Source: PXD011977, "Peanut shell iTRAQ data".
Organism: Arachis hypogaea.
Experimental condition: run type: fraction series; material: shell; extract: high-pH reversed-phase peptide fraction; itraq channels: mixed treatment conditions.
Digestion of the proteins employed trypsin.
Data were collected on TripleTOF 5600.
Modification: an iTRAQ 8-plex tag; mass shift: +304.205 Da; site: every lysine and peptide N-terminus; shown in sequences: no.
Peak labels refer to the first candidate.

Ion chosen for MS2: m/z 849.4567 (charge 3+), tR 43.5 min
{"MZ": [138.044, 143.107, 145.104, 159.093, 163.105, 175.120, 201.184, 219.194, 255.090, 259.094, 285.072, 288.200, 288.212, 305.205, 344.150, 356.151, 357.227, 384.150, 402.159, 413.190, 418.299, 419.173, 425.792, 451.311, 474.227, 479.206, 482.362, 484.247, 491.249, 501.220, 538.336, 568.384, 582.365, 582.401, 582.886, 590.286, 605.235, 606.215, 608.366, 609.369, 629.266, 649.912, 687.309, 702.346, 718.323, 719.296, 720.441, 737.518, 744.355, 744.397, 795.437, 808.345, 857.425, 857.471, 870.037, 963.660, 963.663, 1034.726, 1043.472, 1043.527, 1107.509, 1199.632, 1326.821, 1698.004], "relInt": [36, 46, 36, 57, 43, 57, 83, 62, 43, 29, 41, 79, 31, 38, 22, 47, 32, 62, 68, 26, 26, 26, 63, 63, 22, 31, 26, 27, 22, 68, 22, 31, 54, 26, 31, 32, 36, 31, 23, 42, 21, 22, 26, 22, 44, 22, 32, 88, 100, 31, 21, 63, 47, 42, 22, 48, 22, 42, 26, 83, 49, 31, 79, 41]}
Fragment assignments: 159.09 immonium W | 175.12 y1 | 288.20 y2 | 737.52 b1 | 870.04 b9^2+ | 963.66 b3 | 1034.73 b4 | 1043.53 y10-64 | 1107.51 y10 | 1326.82 b6
Shortlist:
1. KIIAEYIWIGGSGM(ox)DIR (confident)
PTMs: oxidation on M14
Monoisotopic mass: 2545.4188 Da
Bond coverage: 8 of 16
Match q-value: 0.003
Measured neutral mass: 2545.348 Da